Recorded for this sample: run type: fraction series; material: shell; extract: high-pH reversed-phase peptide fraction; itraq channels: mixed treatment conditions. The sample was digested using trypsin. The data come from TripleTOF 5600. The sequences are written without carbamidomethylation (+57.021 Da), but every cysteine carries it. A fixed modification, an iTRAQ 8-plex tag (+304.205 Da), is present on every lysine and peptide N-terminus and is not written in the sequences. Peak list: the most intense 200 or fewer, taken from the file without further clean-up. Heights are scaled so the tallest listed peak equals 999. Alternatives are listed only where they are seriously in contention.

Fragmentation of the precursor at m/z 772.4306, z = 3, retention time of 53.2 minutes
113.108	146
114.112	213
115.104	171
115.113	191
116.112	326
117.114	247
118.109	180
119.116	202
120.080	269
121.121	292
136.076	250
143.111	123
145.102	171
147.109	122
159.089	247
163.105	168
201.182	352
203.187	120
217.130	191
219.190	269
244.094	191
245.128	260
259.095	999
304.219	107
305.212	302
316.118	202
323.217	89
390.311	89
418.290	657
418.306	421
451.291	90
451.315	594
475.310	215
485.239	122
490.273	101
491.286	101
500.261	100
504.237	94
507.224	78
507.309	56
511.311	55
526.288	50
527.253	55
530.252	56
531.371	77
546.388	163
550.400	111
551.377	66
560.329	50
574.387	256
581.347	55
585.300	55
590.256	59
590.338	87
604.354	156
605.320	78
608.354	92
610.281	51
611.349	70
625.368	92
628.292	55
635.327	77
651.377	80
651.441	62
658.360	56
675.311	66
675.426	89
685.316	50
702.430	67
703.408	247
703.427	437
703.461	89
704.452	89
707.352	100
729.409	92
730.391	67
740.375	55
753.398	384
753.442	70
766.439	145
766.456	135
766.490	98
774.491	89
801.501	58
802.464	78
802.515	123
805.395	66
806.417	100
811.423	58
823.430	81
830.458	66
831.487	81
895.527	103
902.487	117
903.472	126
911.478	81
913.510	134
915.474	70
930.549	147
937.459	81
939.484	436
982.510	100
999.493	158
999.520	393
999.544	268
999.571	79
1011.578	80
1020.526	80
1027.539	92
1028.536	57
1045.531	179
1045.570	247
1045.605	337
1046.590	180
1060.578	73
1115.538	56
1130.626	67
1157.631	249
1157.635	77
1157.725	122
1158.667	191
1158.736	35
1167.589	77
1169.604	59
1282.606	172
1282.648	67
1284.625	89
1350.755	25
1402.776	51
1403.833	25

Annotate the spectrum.
451.315	y1
651.441	y3
766.456	y4
913.510	y5
1060.578	y6
1157.635	y7
418.290	b1
475.310	b2
574.387	b3
703.427	b4
930.549	b6
1045.570	b7
1158.667	b8
1402.776	b10
895.527	y5-H2O
546.388	a3
675.426	a4
766.439	prec-H2O^3+
305.212	cleaved tag
113.108	reporter
114.112	reporter
115.104	reporter
115.113	reporter
116.112	reporter
117.114	reporter
118.109	reporter
119.116	reporter
121.121	reporter

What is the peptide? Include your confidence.
LGVEVQDLPFFDTVK
Chance of being right: 0.99

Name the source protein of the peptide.
Glycine cleavage system P protein (Ahy_B06g085827, A0A444YVR3), residues 448 to 462.

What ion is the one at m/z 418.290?
Identity of m/z 418.290: b1 - the first residue (L), charge 1+.

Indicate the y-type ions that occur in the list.
y1, y3, y4, y5, y6 and y7.